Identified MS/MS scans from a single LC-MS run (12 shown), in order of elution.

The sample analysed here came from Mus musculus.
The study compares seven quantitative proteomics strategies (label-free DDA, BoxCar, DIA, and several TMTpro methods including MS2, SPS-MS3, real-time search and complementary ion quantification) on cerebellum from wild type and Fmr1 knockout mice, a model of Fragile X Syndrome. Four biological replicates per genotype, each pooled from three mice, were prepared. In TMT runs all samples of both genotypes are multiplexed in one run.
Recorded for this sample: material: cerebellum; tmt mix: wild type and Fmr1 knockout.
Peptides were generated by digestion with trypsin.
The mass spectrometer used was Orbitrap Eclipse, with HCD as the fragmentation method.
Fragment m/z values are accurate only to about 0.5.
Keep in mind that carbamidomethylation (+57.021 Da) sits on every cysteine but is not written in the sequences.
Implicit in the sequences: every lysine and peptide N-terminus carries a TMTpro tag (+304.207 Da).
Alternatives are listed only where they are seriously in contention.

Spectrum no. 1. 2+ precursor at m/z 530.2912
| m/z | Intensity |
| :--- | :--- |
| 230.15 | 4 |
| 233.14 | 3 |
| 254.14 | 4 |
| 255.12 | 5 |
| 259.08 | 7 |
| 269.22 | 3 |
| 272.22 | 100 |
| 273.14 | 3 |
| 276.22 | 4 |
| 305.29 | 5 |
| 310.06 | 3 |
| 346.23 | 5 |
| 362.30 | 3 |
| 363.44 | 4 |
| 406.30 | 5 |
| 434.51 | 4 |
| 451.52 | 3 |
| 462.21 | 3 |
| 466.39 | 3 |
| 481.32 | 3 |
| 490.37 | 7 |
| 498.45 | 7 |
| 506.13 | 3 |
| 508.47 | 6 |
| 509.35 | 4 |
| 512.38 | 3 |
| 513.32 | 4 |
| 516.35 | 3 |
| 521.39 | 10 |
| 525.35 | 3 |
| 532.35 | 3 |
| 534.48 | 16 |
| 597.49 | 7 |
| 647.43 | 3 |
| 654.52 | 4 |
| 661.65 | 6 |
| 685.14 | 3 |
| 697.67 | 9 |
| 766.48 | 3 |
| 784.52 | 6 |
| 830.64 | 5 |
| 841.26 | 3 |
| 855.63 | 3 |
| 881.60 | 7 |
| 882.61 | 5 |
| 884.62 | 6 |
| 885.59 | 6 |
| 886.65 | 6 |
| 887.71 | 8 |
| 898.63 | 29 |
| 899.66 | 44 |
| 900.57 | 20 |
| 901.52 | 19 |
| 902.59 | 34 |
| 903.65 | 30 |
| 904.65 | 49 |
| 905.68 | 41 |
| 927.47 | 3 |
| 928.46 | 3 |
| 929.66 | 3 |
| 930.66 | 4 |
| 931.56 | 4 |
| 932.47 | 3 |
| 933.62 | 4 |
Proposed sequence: TGSFSTR (0.90)
Calculated mass: 1058.5681 Da
Intensity explained: 11%
Residues the ladder does not order: S3-F4
What each peak is: 521.39 precursor-H2O++, 697.67 b4+, 597.49 y5+, 784.52 b5+, 885.59 b6+, 406.30 b1+, 346.23 y3-NH3+, 363.44 y3+, 276.22 y2+, 654.52 y6+, 532.35 b3-H2O+, 766.48 b5-H2O+

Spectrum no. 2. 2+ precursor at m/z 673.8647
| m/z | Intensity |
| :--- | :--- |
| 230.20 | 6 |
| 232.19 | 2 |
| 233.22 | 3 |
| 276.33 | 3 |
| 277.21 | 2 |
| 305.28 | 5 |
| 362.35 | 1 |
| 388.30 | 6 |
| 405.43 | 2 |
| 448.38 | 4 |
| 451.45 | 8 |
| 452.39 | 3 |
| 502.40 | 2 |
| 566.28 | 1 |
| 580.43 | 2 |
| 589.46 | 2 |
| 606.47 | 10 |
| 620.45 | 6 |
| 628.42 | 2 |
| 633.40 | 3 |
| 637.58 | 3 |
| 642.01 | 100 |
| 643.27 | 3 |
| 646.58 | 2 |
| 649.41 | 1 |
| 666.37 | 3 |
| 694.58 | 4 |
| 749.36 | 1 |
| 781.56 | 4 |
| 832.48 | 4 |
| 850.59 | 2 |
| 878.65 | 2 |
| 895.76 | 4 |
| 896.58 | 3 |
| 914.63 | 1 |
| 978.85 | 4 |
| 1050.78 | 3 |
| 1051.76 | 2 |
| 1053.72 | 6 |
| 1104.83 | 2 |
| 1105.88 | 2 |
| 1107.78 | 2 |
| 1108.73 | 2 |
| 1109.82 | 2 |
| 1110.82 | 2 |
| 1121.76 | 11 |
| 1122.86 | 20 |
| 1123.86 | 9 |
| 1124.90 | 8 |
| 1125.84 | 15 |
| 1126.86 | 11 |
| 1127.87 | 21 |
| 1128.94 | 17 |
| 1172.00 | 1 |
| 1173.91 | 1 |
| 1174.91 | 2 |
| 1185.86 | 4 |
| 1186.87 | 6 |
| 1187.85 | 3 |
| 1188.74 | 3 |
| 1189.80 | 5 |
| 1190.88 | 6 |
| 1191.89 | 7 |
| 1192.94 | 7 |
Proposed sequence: M(ox)NSGGEK (0.90)
Calculated mass: 1345.7157 Da
Intensity explained: 9%
Residues the ladder does not order: none
What each peak is: 451.45 y1+, 620.45 y3-NH3+, 895.76 y6+, 694.58 y4+, 448.38 y6++, 781.56 y5+, 637.58 y3+, 580.43 y2+

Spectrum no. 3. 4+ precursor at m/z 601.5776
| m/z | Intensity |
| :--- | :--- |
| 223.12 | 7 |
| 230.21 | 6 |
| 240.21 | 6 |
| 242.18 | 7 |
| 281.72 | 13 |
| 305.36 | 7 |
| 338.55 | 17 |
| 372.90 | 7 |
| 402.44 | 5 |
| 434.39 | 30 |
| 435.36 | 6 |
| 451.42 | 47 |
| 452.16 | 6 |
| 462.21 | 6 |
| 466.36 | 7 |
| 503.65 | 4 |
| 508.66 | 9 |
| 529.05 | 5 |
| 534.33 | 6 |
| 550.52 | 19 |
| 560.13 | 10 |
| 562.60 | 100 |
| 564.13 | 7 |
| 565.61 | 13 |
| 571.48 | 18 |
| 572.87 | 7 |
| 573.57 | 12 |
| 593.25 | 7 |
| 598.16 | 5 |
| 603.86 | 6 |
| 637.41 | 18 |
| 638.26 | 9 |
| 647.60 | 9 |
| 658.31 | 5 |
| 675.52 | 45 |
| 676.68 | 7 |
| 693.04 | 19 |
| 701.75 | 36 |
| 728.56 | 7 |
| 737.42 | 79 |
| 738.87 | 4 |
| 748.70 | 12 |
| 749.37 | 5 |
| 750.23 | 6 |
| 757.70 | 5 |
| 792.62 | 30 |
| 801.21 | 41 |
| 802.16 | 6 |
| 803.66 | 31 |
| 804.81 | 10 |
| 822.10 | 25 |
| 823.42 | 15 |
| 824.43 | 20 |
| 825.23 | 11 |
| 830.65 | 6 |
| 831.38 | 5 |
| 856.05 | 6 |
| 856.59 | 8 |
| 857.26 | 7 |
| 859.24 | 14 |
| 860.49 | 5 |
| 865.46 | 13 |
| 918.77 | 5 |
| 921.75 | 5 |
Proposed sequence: EQLQQAQEERDGHVK (0.99)
Calculated mass: 2402.2799 Da
Intensity explained: 49%
Residues the ladder does not order: Q5-A6, R10-D11
What each peak is: 562.60 b2+, 451.42 y1+, 675.52 b3+, 801.21 y11++, 701.75 y9++, 803.66 b4+, 434.39 b1+, 550.52 y2+, 637.41 y8++, 338.55 b3++, 859.24 b12++, 804.81 b4+ iso1, 647.60 a3+, 508.66 y6++, 572.87 y7++, 676.68 b3+ iso1, 830.65 b11++, 435.36 b1+ iso1, 921.75 y13++

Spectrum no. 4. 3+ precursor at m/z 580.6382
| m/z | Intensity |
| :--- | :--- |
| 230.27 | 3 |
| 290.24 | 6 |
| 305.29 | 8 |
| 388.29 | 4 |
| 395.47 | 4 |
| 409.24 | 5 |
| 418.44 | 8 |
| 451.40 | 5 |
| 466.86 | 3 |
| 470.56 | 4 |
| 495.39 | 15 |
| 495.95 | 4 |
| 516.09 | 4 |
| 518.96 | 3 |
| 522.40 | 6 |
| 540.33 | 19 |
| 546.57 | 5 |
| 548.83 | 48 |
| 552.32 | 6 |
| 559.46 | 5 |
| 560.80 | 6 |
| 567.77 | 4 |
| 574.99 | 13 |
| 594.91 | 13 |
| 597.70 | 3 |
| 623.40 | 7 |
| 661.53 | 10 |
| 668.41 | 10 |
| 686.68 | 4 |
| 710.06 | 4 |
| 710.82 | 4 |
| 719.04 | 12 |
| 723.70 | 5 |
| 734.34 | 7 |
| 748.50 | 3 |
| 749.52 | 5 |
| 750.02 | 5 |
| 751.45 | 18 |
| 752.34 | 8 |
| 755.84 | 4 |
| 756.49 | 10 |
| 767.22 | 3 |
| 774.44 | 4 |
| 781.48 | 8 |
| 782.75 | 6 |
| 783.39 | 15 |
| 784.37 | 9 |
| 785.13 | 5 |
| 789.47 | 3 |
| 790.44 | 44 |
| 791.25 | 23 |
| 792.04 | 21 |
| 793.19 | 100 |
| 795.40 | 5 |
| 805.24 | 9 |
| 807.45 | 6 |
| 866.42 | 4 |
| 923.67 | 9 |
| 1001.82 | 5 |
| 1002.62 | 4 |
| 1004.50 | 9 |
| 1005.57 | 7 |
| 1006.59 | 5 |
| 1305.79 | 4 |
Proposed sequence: IQDRGDQAFTER (0.99)
Calculated mass: 1738.8923 Da
Intensity explained: 28%
Residues the ladder does not order: G5-D6
What each peak is: 540.33 y9++, 751.45 y6+, 495.39 b6++, 783.39 b11++, 594.91 b8++, 574.99 precursor-H2O+++, 719.04 b10++, 661.53 b3+, 668.41 b9++, 923.67 y8+, 418.44 b1+, 752.34 y6+ iso1, 623.40 y5+, 552.32 y4+, 546.57 b2+, 559.46 b7++, 388.29 y3-NH3+

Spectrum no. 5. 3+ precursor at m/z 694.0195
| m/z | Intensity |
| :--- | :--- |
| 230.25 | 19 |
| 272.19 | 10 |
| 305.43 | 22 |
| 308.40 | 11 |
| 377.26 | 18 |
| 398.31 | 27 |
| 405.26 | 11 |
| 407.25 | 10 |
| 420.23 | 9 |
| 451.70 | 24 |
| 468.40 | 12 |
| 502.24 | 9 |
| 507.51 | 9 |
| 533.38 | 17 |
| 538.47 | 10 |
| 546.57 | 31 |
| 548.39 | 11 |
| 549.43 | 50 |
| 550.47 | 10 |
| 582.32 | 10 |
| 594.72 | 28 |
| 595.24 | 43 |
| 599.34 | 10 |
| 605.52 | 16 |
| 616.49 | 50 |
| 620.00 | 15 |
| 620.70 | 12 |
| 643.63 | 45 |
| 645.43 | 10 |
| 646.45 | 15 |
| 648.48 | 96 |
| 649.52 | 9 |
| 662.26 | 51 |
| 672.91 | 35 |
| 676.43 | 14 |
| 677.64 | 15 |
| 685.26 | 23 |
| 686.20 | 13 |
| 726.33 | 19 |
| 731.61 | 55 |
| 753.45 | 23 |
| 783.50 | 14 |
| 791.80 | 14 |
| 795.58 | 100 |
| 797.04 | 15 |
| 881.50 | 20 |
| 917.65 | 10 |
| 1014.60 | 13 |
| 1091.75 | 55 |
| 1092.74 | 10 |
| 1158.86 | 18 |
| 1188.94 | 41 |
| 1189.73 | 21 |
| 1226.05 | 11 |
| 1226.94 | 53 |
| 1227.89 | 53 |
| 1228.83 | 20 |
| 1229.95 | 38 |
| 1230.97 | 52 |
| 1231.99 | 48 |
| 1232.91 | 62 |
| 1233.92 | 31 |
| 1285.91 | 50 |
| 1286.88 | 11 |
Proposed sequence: DEVM(ox)PPPLQHPQTDR (0.99)
Calculated mass: 2079.0380 Da
Intensity explained: 36%
Residues the ladder does not order: D1-E2, P7-L8, P11-R15
What each peak is: 795.58 b4+, 648.48 b3+, 1091.75 y9+, 1285.91 y11+, 549.43 b2+, 616.49 y5+, 643.63 y11++, 595.24 y10++, 546.57 y9++, 753.45 y6+, 881.50 y7+, 1286.88 y11+ iso1, 1092.74 y9+ iso1, 550.47 b2+ iso1, 649.52 b3+ iso1

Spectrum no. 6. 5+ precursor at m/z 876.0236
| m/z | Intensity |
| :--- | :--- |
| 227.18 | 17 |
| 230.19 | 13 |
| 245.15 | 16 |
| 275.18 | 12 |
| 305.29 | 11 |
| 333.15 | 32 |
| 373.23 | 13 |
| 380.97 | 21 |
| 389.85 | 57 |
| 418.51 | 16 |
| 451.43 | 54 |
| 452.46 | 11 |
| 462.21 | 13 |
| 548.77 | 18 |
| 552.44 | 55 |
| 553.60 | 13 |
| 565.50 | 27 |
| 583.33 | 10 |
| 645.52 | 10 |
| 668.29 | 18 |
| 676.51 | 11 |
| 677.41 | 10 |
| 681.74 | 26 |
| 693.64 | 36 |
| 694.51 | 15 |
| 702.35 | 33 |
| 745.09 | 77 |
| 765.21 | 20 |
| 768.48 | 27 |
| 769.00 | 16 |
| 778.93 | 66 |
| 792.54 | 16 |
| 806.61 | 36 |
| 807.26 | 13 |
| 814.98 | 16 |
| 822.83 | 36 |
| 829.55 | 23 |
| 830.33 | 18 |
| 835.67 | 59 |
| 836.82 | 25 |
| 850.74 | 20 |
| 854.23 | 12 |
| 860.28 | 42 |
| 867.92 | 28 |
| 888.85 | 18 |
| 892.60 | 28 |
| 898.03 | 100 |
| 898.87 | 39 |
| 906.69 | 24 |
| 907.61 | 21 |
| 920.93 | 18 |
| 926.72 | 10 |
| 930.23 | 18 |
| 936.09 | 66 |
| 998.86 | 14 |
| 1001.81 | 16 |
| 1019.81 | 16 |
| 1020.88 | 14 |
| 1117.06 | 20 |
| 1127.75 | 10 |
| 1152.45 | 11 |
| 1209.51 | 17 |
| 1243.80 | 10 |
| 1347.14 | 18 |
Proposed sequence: KDKEDDGGEDDDANCNLICGDEYGPETK (0.99)
Calculated mass: 4375.0850 Da
Intensity explained: 35%
Residues the ladder does not order: K1-D5, G7-D10, D11-A13, C15-N16, L17-D21
What each peak is: 898.03 b16+++, 835.67 y5+, 389.85 y4++, 552.44 y2+, 451.43 y1+, 806.61 b14+++, 822.83 b6++, 681.74 y3+, 836.82 y5+ iso1, 765.21 b5++, 1209.51 b14++, 1001.81 b10++, 998.86 y6+, 553.60 y2+ iso1, 1152.45 b13++, 452.46 y1+ iso1, 1127.75 y7+

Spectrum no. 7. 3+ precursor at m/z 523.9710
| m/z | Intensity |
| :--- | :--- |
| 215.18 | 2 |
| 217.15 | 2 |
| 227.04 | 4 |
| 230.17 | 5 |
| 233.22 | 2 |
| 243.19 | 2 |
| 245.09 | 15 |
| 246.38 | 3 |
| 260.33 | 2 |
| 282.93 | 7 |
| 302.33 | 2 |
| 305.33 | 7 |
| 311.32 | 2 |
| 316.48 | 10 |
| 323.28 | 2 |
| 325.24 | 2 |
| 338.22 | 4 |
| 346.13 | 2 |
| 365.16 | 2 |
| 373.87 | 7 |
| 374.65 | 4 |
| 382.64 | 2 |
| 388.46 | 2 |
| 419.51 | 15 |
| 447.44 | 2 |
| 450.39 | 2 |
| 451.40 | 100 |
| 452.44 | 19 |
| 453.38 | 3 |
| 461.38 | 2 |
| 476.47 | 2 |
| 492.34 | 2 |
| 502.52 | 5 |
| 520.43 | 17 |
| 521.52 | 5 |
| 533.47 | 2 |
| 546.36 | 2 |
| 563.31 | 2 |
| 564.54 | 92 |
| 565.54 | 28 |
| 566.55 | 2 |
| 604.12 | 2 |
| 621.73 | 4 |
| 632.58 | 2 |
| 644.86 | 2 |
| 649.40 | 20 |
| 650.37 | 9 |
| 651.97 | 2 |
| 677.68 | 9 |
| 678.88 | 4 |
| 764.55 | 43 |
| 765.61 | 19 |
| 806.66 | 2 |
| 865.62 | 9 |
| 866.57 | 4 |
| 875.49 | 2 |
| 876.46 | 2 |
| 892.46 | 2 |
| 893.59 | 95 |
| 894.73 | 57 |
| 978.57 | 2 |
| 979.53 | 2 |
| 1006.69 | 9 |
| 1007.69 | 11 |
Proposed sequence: NTEDEILK (0.99)
Calculated mass: 1568.8907 Da
Intensity explained: 81%
Residues the ladder does not order: none
What each peak is: 451.40 y1+, 893.59 b5+, 564.54 y2+, 894.73 b5+ iso1, 764.55 b4+, 565.54 y2+ iso1, 649.40 b3+, 452.44 y1+ iso1, 765.61 b4+ iso1, 520.43 b2+, 419.51 b1+, 650.37 b3+ iso1, 865.62 a5+, 1006.69 b6+, 677.68 y3+, 282.93 y2++, 373.87 b4-H2O++, 521.52 b2+ iso1, 502.52 b2-H2O+, 678.88 y3+ iso1, 447.44 b5++, 806.66 y4+

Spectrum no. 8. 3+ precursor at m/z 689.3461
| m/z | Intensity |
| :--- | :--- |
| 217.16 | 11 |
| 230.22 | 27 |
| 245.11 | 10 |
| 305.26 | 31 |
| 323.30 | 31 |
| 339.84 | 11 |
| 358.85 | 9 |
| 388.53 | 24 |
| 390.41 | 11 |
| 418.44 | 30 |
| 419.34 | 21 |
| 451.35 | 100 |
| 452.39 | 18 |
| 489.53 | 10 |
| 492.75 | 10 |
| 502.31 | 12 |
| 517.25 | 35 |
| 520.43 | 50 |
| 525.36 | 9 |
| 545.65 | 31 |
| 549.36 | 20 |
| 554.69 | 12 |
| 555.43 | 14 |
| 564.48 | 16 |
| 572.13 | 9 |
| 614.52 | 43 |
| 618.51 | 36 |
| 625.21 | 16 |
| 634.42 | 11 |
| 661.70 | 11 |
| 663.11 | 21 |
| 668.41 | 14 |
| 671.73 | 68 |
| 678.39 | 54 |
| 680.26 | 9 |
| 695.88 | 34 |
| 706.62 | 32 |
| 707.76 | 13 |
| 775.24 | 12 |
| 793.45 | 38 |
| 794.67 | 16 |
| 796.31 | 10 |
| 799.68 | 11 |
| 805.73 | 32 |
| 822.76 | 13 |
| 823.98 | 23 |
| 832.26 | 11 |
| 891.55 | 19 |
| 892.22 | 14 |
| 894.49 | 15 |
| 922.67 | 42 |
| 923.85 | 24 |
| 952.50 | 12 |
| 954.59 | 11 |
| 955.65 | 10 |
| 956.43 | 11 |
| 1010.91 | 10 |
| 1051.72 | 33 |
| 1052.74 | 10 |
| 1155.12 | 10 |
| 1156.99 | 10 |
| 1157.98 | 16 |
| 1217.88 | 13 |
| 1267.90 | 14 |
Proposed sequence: LMEDEETDQGYK (0.99)
Calculated mass: 2065.0171 Da
Intensity explained: 38%
Residues the ladder does not order: T7-D8
What each peak is: 451.35 y1+, 671.73 y3+, 678.39 b3+, 614.52 y2+, 922.67 b5+, 793.45 b4+, 1051.72 b6+, 418.44 b1+, 923.85 b5+ iso1, 549.36 b2+, 452.39 y1+ iso1, 390.41 a1+, 634.42 b8++, 799.68 y4+, 1052.74 b6+ iso1

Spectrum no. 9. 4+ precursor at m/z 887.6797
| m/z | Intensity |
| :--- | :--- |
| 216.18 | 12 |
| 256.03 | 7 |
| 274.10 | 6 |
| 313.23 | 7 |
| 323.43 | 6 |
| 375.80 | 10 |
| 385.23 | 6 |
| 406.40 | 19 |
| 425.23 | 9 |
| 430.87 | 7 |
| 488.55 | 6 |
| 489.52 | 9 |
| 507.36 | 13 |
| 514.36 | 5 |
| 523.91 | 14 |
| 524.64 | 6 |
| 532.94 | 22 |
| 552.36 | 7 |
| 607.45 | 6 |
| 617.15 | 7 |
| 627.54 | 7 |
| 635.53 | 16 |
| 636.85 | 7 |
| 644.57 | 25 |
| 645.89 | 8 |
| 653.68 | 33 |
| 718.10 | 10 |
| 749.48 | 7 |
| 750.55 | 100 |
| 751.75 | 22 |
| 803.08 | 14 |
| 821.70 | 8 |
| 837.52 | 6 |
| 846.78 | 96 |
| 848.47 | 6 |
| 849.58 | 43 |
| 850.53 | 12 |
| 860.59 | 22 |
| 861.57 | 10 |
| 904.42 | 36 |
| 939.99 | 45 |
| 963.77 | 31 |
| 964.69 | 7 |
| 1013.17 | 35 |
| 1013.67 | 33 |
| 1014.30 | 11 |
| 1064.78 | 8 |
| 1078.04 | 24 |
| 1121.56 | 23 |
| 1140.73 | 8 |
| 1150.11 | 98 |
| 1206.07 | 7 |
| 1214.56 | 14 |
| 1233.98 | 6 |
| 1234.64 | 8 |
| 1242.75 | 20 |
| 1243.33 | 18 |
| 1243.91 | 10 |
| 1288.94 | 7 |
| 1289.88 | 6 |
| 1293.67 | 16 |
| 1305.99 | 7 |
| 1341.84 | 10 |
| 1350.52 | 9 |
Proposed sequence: TTQDVNTGEGSEFADSGIEGATTDTDLLSRR (0.99)
Calculated mass: 3546.6882 Da
Intensity explained: 60%
Residues the ladder does not order: N6-T7, E9-E12, F13-A14, G17-I18, G20-T23, T25-D26, L27-R31
What each peak is: 750.55 b4+, 846.78 y16++, 849.58 b5+, 904.42 y17++, 1013.17 y19++, 653.68 y12++, 963.77 b6+ or b16-H2O++, 644.57 y5+, 860.59 y7+, 532.94 b7++, 751.75 b4+ iso1, 1242.75 y24++, 406.40 b1+, 635.53 b3+, 803.08 y15++, 1214.56 y23++, 507.36 b2+, 850.53 b5+ iso1, 375.80 b4++, 718.10 y13++, 861.57 y7+ iso1, 1350.52 y26++, 489.52 b2-H2O+, 1064.78 b7+, 1140.73 y22-H2O++, 430.87 y7++, 313.23 y2-H2O+, 627.54 y5-NH3+, 837.52 y16-H2O++, 607.45 a3+, 488.55 y8++, 514.36 y4-NH3+

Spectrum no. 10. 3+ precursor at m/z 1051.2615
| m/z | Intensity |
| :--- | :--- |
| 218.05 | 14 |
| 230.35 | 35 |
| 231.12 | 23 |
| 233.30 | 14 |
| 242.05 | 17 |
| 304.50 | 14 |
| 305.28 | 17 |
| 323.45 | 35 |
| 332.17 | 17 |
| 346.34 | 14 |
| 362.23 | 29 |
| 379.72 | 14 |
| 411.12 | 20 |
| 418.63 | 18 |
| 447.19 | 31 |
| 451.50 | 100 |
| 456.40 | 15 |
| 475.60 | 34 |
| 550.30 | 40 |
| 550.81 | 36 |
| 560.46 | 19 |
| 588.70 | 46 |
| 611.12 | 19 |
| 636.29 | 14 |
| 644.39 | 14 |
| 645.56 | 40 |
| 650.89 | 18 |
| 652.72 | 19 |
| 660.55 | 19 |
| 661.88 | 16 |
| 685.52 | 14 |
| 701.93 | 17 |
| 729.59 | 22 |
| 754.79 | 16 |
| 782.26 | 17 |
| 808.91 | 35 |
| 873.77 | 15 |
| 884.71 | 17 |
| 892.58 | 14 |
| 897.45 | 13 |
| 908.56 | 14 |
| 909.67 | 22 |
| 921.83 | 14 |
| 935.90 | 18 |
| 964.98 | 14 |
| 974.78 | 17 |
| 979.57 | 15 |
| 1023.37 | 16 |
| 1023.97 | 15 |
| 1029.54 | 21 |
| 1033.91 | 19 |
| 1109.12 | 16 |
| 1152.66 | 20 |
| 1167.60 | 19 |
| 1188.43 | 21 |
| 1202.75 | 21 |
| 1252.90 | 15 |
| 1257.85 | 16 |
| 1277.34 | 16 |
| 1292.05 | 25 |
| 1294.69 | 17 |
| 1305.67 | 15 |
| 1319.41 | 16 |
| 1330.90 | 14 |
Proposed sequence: EGVCAASLPTTM(ox)GVVAGILVQNVLK (0.90)
Calculated mass: 3150.7642 Da
Intensity explained: 19%
Residues the ladder does not order: E1-A6, L8-V14, G17-Q21, N22-V23
What each peak is: 451.50 y1+, 645.56 y3-H2O+, 729.59 y11++, 1188.43 b21++, 1294.69 b23++, 979.57 b7+, 892.58 b6+, 644.39 y9++, 897.45 b15++

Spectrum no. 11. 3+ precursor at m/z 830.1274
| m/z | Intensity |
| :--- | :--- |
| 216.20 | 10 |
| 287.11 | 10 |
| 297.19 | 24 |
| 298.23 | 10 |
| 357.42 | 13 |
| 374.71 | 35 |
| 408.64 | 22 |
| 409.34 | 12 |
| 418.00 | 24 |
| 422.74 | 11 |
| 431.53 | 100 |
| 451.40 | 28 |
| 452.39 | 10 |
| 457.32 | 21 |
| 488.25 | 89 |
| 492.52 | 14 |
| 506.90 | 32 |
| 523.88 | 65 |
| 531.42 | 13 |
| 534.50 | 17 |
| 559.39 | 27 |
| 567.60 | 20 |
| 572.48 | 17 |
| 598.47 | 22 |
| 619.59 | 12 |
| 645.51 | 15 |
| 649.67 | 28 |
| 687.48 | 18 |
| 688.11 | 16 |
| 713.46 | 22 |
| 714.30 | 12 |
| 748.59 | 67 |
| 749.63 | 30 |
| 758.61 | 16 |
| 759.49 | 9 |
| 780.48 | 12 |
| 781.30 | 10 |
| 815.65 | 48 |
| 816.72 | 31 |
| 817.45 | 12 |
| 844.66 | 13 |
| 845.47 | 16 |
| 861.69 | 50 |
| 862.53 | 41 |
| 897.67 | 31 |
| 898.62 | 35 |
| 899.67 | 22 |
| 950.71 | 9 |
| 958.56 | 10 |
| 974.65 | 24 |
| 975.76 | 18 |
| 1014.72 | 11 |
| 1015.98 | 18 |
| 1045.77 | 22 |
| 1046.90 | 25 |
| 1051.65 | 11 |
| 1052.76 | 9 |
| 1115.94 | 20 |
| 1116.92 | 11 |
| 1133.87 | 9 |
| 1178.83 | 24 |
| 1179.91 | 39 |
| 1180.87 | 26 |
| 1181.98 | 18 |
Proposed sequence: SQVEILASQLTGLMDM(ox)K (0.98)
Calculated mass: 2487.3574 Da
Intensity explained: 31%
Residues the ladder does not order: S1-V3, S8-L10, G12-M14
What each peak is: 431.53 b5++, 748.59 b4+, 861.69 b5+, 749.63 b4+ iso1, 451.40 y1+, 974.65 b6+, 1045.77 b7+, 598.47 y2+, 713.46 y3+, 687.48 b10++, 975.76 b6+ iso1, 844.66 y4+ or b5-NH3+, 357.42 y3++, 619.59 b3+, 714.30 y3+ iso1, 1014.72 y6+, 452.39 y1+ iso1

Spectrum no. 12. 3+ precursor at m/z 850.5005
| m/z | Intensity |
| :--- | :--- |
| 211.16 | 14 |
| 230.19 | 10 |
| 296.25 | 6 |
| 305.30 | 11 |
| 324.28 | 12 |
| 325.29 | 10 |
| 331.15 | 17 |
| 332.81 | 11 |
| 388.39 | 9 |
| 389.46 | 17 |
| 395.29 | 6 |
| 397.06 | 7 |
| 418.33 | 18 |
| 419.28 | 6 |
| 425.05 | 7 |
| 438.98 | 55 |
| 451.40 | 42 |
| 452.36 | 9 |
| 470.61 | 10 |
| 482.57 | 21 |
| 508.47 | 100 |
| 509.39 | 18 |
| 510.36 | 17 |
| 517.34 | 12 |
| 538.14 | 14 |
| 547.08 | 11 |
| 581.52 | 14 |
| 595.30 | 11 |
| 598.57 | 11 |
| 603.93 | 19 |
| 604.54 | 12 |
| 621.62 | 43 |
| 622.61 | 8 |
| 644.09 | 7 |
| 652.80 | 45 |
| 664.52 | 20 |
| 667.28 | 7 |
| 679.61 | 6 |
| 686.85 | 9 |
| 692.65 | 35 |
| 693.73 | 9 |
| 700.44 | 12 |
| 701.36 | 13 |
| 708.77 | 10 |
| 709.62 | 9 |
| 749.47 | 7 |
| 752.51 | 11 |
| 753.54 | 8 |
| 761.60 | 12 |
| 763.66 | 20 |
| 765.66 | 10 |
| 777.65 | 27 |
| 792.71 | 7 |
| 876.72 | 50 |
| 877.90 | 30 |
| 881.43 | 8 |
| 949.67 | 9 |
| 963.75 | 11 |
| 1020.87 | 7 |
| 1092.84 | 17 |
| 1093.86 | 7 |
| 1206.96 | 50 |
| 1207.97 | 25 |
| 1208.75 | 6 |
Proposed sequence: IVM(ox)LVSENPLLADAAALGK (0.99)
Calculated mass: 2548.4795 Da
Intensity explained: 63%
Residues the ladder does not order: I1-M3, D13-A14
What each peak is: 508.47 y2+, 438.98 b5++, 1206.96 b8+, 876.72 b5+, 652.80 b9++, 621.62 y3+, 451.40 y1+, 692.65 y4+, 877.90 b5+ iso1, 777.65 b4+, 1207.97 b8+ iso1, 482.57 b6++, 664.52 b3+, 763.66 y5+, 509.39 y2+ iso1, 1092.84 b7+, 604.54 y3-NH3+, 547.08 b7++, 963.75 b6+, 765.66 b11++, 452.36 y1+ iso1, 949.67 y7+, 693.73 y4+ iso1, 622.61 y3+ iso1, 1020.87 y8+, 1093.86 b7+ iso1